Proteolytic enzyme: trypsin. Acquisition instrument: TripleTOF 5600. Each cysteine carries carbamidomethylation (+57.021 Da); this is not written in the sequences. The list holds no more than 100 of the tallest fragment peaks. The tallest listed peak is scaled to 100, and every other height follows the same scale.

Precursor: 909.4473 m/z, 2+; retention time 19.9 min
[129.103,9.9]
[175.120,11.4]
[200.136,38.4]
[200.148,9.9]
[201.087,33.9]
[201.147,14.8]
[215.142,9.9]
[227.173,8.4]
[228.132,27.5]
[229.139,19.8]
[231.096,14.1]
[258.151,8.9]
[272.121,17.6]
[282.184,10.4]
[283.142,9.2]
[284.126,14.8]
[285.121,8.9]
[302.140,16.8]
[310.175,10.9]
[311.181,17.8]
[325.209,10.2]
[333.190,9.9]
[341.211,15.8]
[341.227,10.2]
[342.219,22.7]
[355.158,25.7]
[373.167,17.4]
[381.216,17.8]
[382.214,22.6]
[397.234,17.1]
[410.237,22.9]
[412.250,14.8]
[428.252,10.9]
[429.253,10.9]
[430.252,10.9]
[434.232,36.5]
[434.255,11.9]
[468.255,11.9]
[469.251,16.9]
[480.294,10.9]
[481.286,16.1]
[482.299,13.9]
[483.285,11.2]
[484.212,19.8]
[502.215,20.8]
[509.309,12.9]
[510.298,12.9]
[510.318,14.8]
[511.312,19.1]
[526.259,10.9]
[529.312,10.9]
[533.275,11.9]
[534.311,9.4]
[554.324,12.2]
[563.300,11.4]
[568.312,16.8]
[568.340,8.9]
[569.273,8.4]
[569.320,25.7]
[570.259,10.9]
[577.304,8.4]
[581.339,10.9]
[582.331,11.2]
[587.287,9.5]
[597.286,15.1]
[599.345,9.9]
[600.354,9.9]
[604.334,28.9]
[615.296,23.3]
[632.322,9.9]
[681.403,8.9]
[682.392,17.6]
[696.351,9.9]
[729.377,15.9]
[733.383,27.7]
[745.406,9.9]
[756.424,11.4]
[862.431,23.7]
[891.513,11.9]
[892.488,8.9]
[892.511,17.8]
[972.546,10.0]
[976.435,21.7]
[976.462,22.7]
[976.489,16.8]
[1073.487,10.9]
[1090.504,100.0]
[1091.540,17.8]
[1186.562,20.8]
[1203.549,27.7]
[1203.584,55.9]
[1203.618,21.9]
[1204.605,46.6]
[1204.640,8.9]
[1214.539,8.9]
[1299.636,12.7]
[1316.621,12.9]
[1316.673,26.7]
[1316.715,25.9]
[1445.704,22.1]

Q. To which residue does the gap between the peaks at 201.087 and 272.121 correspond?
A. That is a gap of 71.034, so it matches alanine (A) (residue mass 71.037).

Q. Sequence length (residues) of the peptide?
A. Peptide length = 17 residues.

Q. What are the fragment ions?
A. 1090.50 (y10+), 1203.58 (y11+), 434.23 (y4+), 201.09 (b2+), 604.33 (y6+), 733.38 (y7+), 1316.67 (y12+), 355.16 (b4-H2O+), 862.43 (y8+), 615.30 (b6+), 976.46 (y9+), 1445.70 (y13+), 502.22 (b5+), 1186.56 (y11-NH3+), 484.21 (b5-H2O+), 272.12 (b3+), 373.17 (b4+), 597.29 (b6-H2O+), 1299.64 (y12-NH3+), 175.12 (y1+), 1073.49 (y10-NH3+), 333.19 (y3+), 1214.54 (b11+), 258.15 (y2-H2O+)

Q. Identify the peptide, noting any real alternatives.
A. AEATEILNNEEAVTGTR
Reliability: 0.99
Other candidates: none

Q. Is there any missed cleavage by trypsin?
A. Zero.